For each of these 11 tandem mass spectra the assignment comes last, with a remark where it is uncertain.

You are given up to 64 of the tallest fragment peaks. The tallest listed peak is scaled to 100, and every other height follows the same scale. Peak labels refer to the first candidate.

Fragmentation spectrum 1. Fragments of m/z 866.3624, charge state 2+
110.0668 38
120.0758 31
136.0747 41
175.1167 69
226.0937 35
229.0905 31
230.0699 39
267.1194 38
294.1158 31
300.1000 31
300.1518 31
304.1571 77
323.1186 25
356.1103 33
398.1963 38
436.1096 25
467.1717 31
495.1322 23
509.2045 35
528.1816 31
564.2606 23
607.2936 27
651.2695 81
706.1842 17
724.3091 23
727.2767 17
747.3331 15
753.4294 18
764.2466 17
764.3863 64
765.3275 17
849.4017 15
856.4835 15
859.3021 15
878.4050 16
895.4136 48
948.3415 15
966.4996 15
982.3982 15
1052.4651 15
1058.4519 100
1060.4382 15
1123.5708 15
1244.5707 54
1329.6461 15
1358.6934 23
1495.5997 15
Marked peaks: 175.12 y1 +R, 304.16 y2 +E, 651.27 y5 +SME, 1058.45 y8 +YML, 136.07 immonium Y
Putative peptide: SGNDNWYMLSMEER 90%
Molecular formula: C72H106N20O26S2; Calculated monoisotopic mass: 1730.7029 Da; Bonds covered: 4 of 13

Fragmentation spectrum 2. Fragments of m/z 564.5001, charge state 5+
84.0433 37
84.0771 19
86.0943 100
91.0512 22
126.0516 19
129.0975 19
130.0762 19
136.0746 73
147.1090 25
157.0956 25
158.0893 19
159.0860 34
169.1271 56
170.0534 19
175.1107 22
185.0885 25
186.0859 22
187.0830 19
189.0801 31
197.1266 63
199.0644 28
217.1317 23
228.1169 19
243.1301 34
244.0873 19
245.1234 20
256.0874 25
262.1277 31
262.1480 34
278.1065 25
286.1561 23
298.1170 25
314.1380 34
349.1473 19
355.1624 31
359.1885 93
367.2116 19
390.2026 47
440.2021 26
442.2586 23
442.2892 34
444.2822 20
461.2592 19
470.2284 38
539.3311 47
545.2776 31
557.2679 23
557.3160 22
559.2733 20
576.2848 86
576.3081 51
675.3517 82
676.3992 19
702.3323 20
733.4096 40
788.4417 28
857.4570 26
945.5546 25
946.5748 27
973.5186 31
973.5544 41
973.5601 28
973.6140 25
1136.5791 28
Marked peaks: 359.19 y3 +PDK, 539.33 b5, 676.40 b6 +H, 973.56 b9 +TPV, 857.46 b8-NH3, 84.04 immonium E-H2O, 86.09 immonium L/I, 136.07 immonium Y
Putative peptide: RITAPHTPVPFSPVLEDQYLPTPDK 60%

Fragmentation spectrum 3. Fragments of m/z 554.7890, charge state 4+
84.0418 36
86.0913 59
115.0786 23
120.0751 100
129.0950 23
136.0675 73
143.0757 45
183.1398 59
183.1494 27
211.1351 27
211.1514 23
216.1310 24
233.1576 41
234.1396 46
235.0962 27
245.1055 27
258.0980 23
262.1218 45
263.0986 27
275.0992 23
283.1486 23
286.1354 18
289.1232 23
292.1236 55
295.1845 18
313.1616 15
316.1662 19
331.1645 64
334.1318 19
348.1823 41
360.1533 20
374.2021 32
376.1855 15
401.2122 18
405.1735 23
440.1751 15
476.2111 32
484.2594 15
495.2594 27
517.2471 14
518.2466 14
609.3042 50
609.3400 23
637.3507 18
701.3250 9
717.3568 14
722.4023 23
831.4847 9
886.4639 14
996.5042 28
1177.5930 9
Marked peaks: 348.18 y3 +NSK, 495.26 y4 +F, 609.30 y6 +GG, 476.21 b5, 717.36 b7 +LQ, 216.13 y2-H2O, 331.16 y3-NH3
Putative peptide: AAADFLQIPLYQYLGGFNSK 90%
Molecular formula: C105H154N24O29; Calculated monoisotopic mass: 2215.1314 Da; Bonds covered: 5 of 19

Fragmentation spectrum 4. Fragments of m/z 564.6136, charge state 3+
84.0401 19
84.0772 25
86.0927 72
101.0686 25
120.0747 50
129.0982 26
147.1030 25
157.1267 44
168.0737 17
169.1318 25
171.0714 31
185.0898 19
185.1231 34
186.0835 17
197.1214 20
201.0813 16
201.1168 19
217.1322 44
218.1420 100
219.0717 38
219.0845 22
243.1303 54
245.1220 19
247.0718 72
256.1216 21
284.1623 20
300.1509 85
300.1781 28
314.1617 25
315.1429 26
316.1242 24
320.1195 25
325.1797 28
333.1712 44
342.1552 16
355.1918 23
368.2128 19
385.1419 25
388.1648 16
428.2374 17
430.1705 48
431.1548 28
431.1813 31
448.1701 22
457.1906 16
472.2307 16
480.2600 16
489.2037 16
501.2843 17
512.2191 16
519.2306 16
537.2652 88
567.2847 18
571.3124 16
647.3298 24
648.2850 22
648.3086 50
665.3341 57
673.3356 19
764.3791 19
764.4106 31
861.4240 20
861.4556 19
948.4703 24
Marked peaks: 333.17 y3 +DAK, 537.27 y5 +GF, 665.33 y6 +Q, 764.38 y7 +V, 861.46 y8 +P, 948.47 y9 +S, 300.15 b3 +ALD, 673.34 b6 +MLE, 648.31 y6-NH3, 320.12 GFD internal
Putative peptide: ALDMLEASPVQGFDAK 99%
Molecular formula: C74H118N18O25S; Calculated monoisotopic mass: 1690.8236 Da; Bonds covered: 8 of 15

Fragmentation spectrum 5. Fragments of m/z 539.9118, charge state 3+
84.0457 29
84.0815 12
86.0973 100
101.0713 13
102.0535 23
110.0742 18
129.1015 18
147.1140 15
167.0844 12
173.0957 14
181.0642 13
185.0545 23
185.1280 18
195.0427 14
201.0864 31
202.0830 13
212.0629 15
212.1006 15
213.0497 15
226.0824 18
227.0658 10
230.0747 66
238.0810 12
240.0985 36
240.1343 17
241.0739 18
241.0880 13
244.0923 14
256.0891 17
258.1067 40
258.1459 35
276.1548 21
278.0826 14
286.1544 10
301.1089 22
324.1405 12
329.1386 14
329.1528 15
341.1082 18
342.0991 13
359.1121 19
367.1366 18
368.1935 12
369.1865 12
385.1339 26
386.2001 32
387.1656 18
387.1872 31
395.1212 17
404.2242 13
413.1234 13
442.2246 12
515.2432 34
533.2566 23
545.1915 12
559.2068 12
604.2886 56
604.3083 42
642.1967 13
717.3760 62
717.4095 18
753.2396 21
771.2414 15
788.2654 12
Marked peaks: 147.11 y1 +K, 276.15 y2 +E, 533.26 y4 +EQ, 604.29 y5 +A, 717.38 y6 +I, 230.07 b2 +DN, 301.11 b3 +A, 545.19 b5 +ED, 788.27 b7 +NE, 129.10 y1-H2O, 258.15 y2-H2O, 386.20 y3-H2O, 387.19 y3-NH3, 515.24 y4-H2O, 212.06 b2-H2O, 213.05 b2-NH3, 413.12 b4-NH3, 642.20 b6-NH3, 771.24 b7-NH3, 202.08 a2, 185.13 IA internal, 201.09 AE internal, 226.08 NE-H2O internal, 240.10 EQ-H2O internal, 244.09 NE internal, 258.11 EQ internal, 84.08 immonium K-NH3, 86.10 immonium L/I, 101.07 immonium Q, 102.05 immonium E
Putative peptide: DNAEDNEIIAEQEK 99%
Molecular formula: C65H104N18O30; Calculated monoisotopic mass: 1616.7166 Da; Bonds covered: 9 of 13

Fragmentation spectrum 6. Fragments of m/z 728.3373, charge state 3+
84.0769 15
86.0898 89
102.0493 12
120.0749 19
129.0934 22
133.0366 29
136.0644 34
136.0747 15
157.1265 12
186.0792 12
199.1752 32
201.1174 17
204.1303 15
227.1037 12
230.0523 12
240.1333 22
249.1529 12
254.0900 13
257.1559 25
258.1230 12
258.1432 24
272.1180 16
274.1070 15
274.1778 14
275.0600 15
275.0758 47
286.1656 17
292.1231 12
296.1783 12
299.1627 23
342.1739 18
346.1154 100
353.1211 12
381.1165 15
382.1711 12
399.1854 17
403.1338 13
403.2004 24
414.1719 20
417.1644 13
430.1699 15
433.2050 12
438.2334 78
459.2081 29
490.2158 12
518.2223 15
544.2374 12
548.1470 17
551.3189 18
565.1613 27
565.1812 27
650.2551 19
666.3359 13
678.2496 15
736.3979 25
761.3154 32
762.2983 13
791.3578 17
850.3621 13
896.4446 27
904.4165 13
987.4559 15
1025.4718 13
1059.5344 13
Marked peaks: 438.23 y3 +YQK, 551.32 y4 +I, 736.40 y6 +NA, 896.44 y7 +C[Carbamidomethyl], 258.14 y2-NH3, 904.42 b8-H2O, 136.07 immonium Y
Putative peptide: ILC[Carbamidomethyl]GYSDIT[Phospho]ALC[Carbamidomethyl]NAIYQK 35%; ILC[Carbamidomethyl]GYS[Phospho]DITALC[Carbamidomethyl]NAIYQK 15%; ILC[Carbamidomethyl]GY[Phospho]SDITALC[Carbamidomethyl]NAIYQK 10%
Positional isomers that this scan does not fully resolve.

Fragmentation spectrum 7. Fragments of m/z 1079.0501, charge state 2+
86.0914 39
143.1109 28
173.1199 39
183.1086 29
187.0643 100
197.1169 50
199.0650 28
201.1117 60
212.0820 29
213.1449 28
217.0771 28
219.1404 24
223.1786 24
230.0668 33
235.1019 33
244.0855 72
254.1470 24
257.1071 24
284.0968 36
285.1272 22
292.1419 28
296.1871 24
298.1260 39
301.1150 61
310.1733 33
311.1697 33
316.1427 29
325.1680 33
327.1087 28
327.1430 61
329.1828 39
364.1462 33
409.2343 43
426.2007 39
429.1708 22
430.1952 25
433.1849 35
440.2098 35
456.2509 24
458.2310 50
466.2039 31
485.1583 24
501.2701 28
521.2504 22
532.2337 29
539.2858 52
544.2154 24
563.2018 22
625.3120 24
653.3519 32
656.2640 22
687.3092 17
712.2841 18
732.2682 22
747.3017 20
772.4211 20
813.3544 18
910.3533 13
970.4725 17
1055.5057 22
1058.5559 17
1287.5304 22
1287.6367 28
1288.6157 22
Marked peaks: 310.17 y2 +YK, 625.31 y5 +SEV, 458.23 b5, 521.25 y4-NH3, 440.21 b5-H2O, 539.29 b6-H2O
Putative peptide: DAGITVLTVNDAQSFSEVYK 60%

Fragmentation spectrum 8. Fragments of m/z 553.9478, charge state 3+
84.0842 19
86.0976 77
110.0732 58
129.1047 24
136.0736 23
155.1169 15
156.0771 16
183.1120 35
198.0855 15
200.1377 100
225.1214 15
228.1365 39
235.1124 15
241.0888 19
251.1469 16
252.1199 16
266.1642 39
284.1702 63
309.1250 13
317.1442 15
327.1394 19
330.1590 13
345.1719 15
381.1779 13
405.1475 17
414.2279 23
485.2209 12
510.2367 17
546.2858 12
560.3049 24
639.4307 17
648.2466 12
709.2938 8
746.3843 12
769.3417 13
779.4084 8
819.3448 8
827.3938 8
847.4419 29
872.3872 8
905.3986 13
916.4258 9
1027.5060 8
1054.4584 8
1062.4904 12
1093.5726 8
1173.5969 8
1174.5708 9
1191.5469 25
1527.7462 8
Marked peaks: 284.17 y2 +HK, 746.38 y6, 847.44 y7 +T, 1191.55 y10 +ESQ, 228.14 b2 +NI, 200.14 a2, 317.14 SQT internal, 86.10 immonium L/I, 110.07 immonium H, 136.07 immonium Y
Putative peptide: NIIQESQTDAYIHK 90%
Molecular formula: C72H114N20O25; Calculated monoisotopic mass: 1658.8264 Da; Bonds covered: 5 of 13

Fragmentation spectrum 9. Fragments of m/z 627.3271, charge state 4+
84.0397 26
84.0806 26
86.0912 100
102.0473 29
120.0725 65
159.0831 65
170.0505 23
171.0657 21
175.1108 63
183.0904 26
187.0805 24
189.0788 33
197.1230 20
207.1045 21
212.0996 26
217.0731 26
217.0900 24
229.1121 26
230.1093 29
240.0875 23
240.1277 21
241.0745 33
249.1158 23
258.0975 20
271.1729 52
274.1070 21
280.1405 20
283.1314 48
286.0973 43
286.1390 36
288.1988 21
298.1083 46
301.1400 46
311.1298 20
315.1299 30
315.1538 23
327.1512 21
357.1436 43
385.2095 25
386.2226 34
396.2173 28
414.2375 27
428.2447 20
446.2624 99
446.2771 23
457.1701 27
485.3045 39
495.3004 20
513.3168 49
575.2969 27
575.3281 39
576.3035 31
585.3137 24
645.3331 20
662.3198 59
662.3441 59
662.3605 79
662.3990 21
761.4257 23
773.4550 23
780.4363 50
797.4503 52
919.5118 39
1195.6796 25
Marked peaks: 288.20 y2 +LR, 446.28 y4 +SA, 662.34 y6 +SE, 761.43 y7 +V, 662.32 y12 2+, 414.24 b4, 797.45 b8, 271.17 y2-NH3, 645.33 y6-NH3, 396.22 b4-H2O, 495.30 b5-H2O, 780.44 b8-NH3, 84.08 immonium K-NH3
Putative peptide: KGDIVIGNLSWQEFSAVSESALR 90%
Molecular formula: C111H176N30O36; Calculated monoisotopic mass: 2505.2864 Da; Bonds covered: 7 of 22

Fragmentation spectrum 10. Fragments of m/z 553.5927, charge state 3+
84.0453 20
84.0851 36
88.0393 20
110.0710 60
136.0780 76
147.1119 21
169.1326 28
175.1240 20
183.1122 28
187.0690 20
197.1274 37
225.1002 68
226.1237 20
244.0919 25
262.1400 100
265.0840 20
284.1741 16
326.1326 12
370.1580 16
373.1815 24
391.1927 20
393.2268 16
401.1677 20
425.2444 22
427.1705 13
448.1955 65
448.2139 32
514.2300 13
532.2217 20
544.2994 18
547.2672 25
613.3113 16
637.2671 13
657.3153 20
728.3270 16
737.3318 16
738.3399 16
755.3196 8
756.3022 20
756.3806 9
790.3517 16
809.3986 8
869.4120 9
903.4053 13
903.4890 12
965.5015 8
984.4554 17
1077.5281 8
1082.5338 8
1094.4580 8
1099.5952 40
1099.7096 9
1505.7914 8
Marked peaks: 147.11 y1 +K, 262.14 y2 +D, 448.20 y4 +GE, 547.27 y5 +V, 790.35 y7 +DQ, 869.41 b8, 657.32 y6-H2O, 1082.53 y10-NH3, 88.04 a1, 84.05 immonium E-H2O, 110.07 immonium H, 136.08 immonium Y
Putative peptide: DGYSHPVLDQVGEDK 90%
Molecular formula: C71H107N19O27; Calculated monoisotopic mass: 1657.7584 Da; Bonds covered: 5 of 14

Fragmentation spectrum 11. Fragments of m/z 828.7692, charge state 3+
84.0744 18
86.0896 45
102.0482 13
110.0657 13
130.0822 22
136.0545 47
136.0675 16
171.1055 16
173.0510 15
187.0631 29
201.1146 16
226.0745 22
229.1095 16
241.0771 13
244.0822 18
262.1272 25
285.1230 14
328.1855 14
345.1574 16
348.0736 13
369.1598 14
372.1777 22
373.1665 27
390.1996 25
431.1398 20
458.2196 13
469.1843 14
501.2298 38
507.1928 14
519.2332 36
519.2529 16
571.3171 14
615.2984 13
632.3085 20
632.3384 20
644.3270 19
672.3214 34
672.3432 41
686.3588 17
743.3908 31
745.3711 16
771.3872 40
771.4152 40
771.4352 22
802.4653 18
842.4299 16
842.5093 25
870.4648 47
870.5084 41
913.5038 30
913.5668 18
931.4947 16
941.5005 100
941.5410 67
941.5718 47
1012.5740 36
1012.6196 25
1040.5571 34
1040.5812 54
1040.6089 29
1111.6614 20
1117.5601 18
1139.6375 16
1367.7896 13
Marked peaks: 390.20 y3 +QDK, 519.23 y4 +E, 672.32 b6, 771.39 b7 +V, 870.46 b8 +V, 941.50 b9 +A, 1040.58 b10 +V, 1139.64 b11 +V, 373.17 y3-NH3, 501.23 y4-H2O, 615.30 y5-NH3, 913.50 a9, 1012.57 a10, 328.19 EVV internal, 431.14 DGEE internal
Putative peptide: AIDRSEVVAVVLDGEEGIIEQDK 90%
Molecular formula: C106H178N28O40; Calculated monoisotopic mass: 2483.2755 Da; Bonds covered: 8 of 22

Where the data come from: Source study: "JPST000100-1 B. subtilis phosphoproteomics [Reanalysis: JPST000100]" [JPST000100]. Species: Bacillus subtilis. Sample details: extract: phosphopeptide enrichment. The peptides result from digestion with trypsin. The data come from TripleTOF 5600.